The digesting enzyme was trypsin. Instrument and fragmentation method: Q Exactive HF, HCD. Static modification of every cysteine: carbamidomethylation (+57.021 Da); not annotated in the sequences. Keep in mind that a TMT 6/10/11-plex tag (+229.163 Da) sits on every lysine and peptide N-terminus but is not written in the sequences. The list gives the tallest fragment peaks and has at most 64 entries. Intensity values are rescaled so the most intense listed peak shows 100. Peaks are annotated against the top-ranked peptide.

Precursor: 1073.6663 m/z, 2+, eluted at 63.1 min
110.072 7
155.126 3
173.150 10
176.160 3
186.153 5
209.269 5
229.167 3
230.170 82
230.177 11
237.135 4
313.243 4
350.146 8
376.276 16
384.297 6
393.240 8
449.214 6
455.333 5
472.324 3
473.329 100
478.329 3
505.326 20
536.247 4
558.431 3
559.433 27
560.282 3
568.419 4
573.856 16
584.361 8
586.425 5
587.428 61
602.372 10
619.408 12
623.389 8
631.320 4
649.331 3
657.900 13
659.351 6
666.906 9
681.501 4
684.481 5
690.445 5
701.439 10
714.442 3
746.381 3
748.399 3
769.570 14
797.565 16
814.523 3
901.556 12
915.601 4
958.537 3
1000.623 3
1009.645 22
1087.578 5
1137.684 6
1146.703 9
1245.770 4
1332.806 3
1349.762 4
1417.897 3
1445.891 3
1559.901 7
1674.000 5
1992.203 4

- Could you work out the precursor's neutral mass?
  2145.318 Da, which is the difference m/z − 1.00728 multiplied by 2.

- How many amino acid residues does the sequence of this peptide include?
  It has 13 residues.

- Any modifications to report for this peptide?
  No, none.

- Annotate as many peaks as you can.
  376.276 [y1 +K], 473.329 [y2 +P], 602.372 [y3 +E], 701.439 [y4 +V], 814.523 [y5 +I], 901.556 [y6 +S], 1000.623 [y7 +V], 1137.684 [y8 +H], 1349.762 [y10 +PD], 1559.901 [y12 +PL], 587.428 [b1 +K], 684.481 [b2 +P], 797.565 [b3 +L], 1009.645 [b5 +PD], 1146.703 [b6 +H], 573.856 [b6++], 1245.770 [b7 +V], 623.389 [b7++], 1332.806 [b8 +S], 666.906 [b8++], 1445.891 [b9 +I], 1674.000 [b11 +VE], 584.361 [y3-H2O], 657.900 [b8-H2O++], 714.442 [b9-H2O++], 559.433 [a1], 769.570 [a3], 1417.897 [a9], 237.135 [int HV], 350.146 [int PDH], 449.214 [int PDHV], 536.247 [int PDHVS], 560.282 [int PLPDH], 649.331 [int PDHVSI], 659.351 [int PLPDHV], 110.072 [imm(H)], 230.170 [cleaved tag]

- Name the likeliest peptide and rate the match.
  {"KPLPDHVSIVEPK": "99%"}

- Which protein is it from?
  Small ribosomal subunit protein uS3 (RPS3, P23396), residues 202 to 214.

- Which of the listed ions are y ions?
  y1, y2, y3, y4, y5, y6, y7, y8, y10 and y12.